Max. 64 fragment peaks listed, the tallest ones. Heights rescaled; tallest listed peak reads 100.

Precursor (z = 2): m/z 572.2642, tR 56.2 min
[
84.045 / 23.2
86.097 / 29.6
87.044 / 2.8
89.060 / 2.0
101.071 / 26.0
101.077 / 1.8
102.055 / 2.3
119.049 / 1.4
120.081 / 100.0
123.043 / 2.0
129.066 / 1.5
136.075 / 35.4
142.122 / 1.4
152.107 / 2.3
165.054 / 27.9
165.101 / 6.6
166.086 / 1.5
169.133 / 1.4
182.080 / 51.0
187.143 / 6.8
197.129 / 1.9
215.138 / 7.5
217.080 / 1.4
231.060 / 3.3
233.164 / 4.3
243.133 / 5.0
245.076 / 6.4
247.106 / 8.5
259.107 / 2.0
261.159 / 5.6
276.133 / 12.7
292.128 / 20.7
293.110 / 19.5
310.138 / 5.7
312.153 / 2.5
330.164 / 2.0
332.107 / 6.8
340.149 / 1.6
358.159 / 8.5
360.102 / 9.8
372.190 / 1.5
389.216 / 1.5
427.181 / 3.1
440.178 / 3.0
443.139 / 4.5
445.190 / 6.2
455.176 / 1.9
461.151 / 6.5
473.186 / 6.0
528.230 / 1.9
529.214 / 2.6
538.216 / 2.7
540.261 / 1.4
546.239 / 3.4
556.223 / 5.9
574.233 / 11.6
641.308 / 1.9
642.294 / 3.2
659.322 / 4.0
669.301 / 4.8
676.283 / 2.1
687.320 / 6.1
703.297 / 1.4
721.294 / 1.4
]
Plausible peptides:
* LTDDELFQY - very strong
PTMs: none | Calculated monoisotopic mass: 1142.5132 Da | Error: +0.6 ppm | Share of listed intensity explained: 84% | Bonds covered: 7 of 8 | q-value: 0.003
Annotation:
120.08: imm. F
182.08: y1
136.08: imm. Y
86.10: imm. L/I
101.07: imm. Q
84.05: imm. E-18
292.13: y2-18
293.11: y2-17
276.13: int(FQ)
574.23: b5
360.10: int(DDE)
358.16: int(DEL)
215.14: b2
187.14: a2
332.11: int(TDD)
461.15: int(TDDE)
245.08: int(DE)
445.19: b4
687.32: b6
473.19: int(DDEL)
556.22: b5-18
310.14: y2
261.16: int(LF)
243.13: int(EL)
669.30: b6-18
233.16: int(LF-28)
659.32: a6
546.24: a5
231.06: int(DD)
427.18: b4-18
440.18: y3-17
312.15: b3-18
102.06: imm. E
330.16: b3
197.13: b2-18
340.15: int(DEL-18)
389.22: int(LFQ)
217.08: int(TD)

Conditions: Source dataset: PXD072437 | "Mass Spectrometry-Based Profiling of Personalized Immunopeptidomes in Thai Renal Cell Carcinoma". Sample origin: Homo sapiens. The sample: material: kidney tumour tissue; clinical group: renal cell carcinoma; extract: HLA class I immunopeptides (W6/32 immunoprecipitation); fraction: 5. The peptides were measured without protease digestion. Instrument | Q Exactive HF.